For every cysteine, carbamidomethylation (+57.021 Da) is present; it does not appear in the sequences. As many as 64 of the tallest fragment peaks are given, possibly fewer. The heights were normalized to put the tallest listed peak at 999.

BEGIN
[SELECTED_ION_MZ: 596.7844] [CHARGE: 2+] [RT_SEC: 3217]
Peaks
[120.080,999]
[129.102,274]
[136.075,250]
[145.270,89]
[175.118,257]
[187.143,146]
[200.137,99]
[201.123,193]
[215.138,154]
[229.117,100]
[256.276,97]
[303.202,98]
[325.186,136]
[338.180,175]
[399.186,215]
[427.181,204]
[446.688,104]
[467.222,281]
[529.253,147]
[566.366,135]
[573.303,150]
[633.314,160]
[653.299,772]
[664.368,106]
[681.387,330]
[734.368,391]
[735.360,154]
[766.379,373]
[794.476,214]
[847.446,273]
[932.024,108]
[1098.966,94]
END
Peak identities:
  175.118 y1
  338.180 y2
  467.222 y3
  653.299 y4
  766.379 y5
  427.181 b4
  399.186 a4
  136.075 Y immonium
Best match: (pyro)-QSDLLWEYR
Probability: 0.99
Elemental formula: C55H77N13O17; Precursor mass error: -1.5 ppm; Share of listed intensity explained: 35%; Taxon: Caenorhabditis elegans; Neutral mass: 1191.554 Da; Stretches of unproven order: Q1-L4

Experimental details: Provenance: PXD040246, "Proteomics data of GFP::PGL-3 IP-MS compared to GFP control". The material is from Caenorhabditis elegans. The sample: material: embryos; treatment: heat stress (26 °C); extract: GFP-Trap immunoprecipitation. Protein cleavage by trypsin. Fragmentation was carried out by HCD, with Orbitrap Exploris 480 as the instrument.